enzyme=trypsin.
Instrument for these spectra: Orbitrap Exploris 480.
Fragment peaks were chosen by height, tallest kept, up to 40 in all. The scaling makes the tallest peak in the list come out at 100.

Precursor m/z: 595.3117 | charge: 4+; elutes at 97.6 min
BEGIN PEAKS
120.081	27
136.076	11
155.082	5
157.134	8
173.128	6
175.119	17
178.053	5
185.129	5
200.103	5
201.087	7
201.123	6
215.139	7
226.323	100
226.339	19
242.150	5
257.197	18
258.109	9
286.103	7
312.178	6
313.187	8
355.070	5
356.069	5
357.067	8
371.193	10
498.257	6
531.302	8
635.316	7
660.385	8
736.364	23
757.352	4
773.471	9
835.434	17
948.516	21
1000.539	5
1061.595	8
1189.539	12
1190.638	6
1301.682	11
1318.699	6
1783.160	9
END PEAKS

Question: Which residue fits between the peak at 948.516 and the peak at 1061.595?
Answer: Gap 113.079: leucine or isoleucine (L/I), residue mass 113.084.

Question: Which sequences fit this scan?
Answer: QALAEFDTAIQEILVTHWHR
Probability: 99%
Close rivals: none in contention

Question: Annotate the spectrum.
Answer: 120.081 -> imm(F) | 175.119 -> y1 | 200.103 -> b2 | 312.178 -> y2 | 313.187 -> b3 | 371.193 -> int IQE | 498.257 -> y3 | 531.302 -> y8^2 | 635.316 -> y4 | 736.364 -> y5 | 757.352 -> b7-H2O | 835.434 -> y6 | 948.516 -> y7 | 1061.595 -> y8 | 1190.638 -> y9 | 1301.682 -> y10-NH3 | 1318.699 -> y10

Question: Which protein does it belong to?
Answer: Endoribonuclease LACTB2 (Lactb2, Q561R9), residues 61 to 80.

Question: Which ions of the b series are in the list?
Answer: b2 and b3.